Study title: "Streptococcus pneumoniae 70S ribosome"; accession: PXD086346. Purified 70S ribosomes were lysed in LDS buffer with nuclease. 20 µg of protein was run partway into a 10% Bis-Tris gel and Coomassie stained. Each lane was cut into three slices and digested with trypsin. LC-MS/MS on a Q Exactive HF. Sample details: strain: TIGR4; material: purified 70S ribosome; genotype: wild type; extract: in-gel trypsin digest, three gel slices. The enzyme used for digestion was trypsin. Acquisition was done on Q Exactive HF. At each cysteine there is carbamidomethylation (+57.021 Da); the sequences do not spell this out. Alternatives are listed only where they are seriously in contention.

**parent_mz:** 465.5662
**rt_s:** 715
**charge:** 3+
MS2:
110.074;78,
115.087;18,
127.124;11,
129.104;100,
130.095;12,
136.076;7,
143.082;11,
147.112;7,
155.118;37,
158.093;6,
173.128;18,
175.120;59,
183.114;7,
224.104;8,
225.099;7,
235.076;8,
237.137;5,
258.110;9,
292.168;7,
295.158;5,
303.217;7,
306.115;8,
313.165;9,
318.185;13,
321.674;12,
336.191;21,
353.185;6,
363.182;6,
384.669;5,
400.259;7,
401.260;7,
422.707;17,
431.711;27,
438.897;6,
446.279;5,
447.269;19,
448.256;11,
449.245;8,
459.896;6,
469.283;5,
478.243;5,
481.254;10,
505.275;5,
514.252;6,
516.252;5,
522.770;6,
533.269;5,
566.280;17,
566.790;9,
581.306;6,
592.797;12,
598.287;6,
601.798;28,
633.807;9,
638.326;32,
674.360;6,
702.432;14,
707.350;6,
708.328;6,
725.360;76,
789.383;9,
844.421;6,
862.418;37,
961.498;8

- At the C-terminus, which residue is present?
  Arginine (R).

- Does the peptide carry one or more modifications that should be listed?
  Yes, report oxidation on M4.

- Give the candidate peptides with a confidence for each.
  KASM[Oxidation]VHSGDYKR
Estimated probability: 99%

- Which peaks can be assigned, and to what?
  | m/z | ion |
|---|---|
| 175.120 | y1+ |
| 303.217 | y2+ |
| 581.306 | y4+ |
| 638.326 | y5+ |
| 725.360 | y6+ |
| 363.182 | y6++ |
| 862.418 | y7+ |
| 431.711 | y7++ |
| 961.498 | y8+ |
| 481.254 | y8++ |
| 598.287 | y10++ |
| 633.807 | y11++ |
| 533.269 | b5+ |
| 158.093 | y1-NH3+ |
| 449.245 | y3-NH3+ |
| 707.350 | y6-H2O+ |
| 708.328 | y6-NH3+ |
| 844.421 | y7-H2O+ |
| 422.707 | y7-H2O++ |
| 566.280 | y10-CH4SO++ |
| 601.798 | y11-CH4SO++ |
| 183.114 | b2-NH3+ |
| 516.252 | b5-NH3+ |
| 459.896 | parent-NH3+++ |
| 225.099 | int. HS |
| 235.076 | int. SM[Oxidation] |
| 237.137 | int. VH |
| 292.168 | int. YK |
| 306.115 | int. ASM[Oxidation] |
| 110.074 | imm(H) |
| 136.076 | imm(Y) |

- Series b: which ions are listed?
  b5.